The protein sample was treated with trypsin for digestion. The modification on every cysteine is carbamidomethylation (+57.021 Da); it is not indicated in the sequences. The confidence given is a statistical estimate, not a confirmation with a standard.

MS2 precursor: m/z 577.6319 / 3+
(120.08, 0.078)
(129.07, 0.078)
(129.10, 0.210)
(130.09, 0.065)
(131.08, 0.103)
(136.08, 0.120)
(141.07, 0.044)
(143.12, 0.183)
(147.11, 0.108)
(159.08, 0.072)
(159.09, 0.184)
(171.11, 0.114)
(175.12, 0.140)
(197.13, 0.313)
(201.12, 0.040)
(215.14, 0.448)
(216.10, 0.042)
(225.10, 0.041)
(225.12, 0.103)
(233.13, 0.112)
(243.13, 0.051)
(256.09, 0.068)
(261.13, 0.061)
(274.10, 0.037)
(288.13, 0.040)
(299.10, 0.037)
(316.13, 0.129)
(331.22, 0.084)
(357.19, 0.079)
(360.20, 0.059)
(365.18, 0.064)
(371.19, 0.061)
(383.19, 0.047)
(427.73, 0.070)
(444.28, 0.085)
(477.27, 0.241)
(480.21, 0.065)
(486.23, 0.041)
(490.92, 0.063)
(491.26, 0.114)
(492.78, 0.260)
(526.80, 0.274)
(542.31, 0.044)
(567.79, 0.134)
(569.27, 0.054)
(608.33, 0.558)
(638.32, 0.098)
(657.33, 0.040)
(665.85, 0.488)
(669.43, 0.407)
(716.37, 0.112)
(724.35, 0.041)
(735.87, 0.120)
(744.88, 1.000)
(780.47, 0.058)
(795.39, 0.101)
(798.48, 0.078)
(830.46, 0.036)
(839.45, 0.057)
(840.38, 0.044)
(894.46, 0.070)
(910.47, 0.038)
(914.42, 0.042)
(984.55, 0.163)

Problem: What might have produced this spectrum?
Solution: EIGTDYVVIGHSERR 99%

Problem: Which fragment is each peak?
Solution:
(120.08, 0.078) none
(129.07, 0.078) none
(129.10, 0.210) none
(130.09, 0.065) none
(131.08, 0.103) GT-CO internal
(136.08, 0.120) immonium Y
(141.07, 0.044) GT-H2O internal
(143.12, 0.183) IG-CO internal
(147.11, 0.108) none
(159.08, 0.072) GT internal
(159.09, 0.184) none
(171.11, 0.114) IG internal
(175.12, 0.140) y1
(197.13, 0.313) none
(201.12, 0.040) none
(215.14, 0.448) a2
(216.10, 0.042) none
(225.10, 0.041) HS internal
(225.12, 0.103) b2-H2O
(233.13, 0.112) none
(243.13, 0.051) b2
(256.09, 0.068) GTD-H2O internal
(261.13, 0.061) none
(274.10, 0.037) GTD internal
(288.13, 0.040) none
(299.10, 0.037) none
(316.13, 0.129) none
(331.22, 0.084) y2
(357.19, 0.079) none
(360.20, 0.059) none
(365.18, 0.064) none
(371.19, 0.061) y6++
(383.19, 0.047) b4-H2O
(427.73, 0.070) y7++
(444.28, 0.085) none
(477.27, 0.241) y8++
(480.21, 0.065) none
(486.23, 0.041) none
(490.92, 0.063) none
(491.26, 0.114) none
(492.78, 0.260) none
(526.80, 0.274) y9++
(542.31, 0.044) none
(567.79, 0.134) none
(569.27, 0.054) none
(608.33, 0.558) y10++
(638.32, 0.098) none
(657.33, 0.040) y11-NH3++
(665.85, 0.488) y11++
(669.43, 0.407) none
(716.37, 0.112) y12++
(724.35, 0.041) y6-NH3
(735.87, 0.120) y13-H2O++
(744.88, 1.000) y13++
(780.47, 0.058) none
(795.39, 0.101) none
(798.48, 0.078) none
(830.46, 0.036) none
(839.45, 0.057) none
(840.38, 0.044) none
(894.46, 0.070) none
(910.47, 0.038) none
(914.42, 0.042) none
(984.55, 0.163) none

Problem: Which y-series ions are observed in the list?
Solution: y1, y2, y6, y7, y8, y9, y10, y11, y12 and y13.

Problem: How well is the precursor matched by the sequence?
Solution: Expected m/z 577.6322; deviation -0.5 ppm.

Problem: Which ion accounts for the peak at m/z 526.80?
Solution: Identity of m/z 526.80: y9++ - the last 9 residues (VVIGHSERR), charge 2+.

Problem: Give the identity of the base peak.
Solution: Ion y13++ is the peak at m/z 744.88: the last 13 residues (GTDYVVIGHSERR), charge 2+.